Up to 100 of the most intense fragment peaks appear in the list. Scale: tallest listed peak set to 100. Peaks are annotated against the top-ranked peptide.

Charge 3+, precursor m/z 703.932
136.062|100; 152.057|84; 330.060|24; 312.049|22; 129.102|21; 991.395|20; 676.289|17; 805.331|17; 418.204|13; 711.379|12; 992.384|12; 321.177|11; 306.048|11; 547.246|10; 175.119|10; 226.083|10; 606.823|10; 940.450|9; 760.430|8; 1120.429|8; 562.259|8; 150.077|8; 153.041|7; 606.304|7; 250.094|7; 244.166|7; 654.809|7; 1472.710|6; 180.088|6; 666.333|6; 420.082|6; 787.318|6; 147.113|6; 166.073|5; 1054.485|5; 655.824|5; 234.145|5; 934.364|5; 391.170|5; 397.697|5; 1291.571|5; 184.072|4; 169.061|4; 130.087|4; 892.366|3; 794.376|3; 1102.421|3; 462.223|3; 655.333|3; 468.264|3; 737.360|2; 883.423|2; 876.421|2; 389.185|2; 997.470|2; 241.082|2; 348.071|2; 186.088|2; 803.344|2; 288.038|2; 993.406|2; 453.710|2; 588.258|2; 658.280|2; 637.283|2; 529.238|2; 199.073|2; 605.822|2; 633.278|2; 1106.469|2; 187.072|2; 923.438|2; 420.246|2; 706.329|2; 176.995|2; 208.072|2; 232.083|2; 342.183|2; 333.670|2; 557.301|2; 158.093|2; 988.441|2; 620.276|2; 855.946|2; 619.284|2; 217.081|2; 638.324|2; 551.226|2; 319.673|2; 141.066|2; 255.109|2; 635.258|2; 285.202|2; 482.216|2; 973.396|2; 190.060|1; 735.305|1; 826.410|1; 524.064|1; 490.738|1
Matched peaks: 991.40 -> y9, 676.29 -> y6, 805.33 -> y7, 418.20 -> y4, 547.25 -> y5, 175.12 -> y1, 1120.43 -> y10, 787.32 -> y7-H2O, 892.37 -> b8-H3PO4, 1102.42 -> y10-H2O, 468.26 -> b5-H3PO4, 658.28 -> y6-H2O, 529.24 -> y5-H2O, 158.09 -> y1-NH3, 285.20 -> b2
Top candidate: RKGS[Phospho]GS[Phospho]EQEGEEEEGGER (0.99)
Modified residues: phosphorylation on S4 and phosphorylation on S6
Formula: C74H122N26O42P2
Monoisotopic mass: 2108.7685 Da
Explained intensity: 17%
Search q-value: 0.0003
Protein match: RNA polymerase-associated protein CTR9 homolog (Ctr9, Q62018)
Position in protein: 938-955
Organism: Mus musculus
Order not shown by the fragments: R1-K2, G3-Q8, G10-E11, G15-E17

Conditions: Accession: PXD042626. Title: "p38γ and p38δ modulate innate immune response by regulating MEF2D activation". Material from Mus musculus was analysed. The study asks which substrates the alternative p38 kinases p38γ and p38δ phosphorylate in LPS-stimulated macrophages, using mice expressing kinase-inactive p38γ and lacking p38δ (KIKO), double knockout mice and wild type. Peritoneal macrophages, unstimulated or LPS-stimulated, were compared by phosphoproteomics in triplicate. Proteolytic enzyme: trypsin. Source instrument: Q Exactive HF.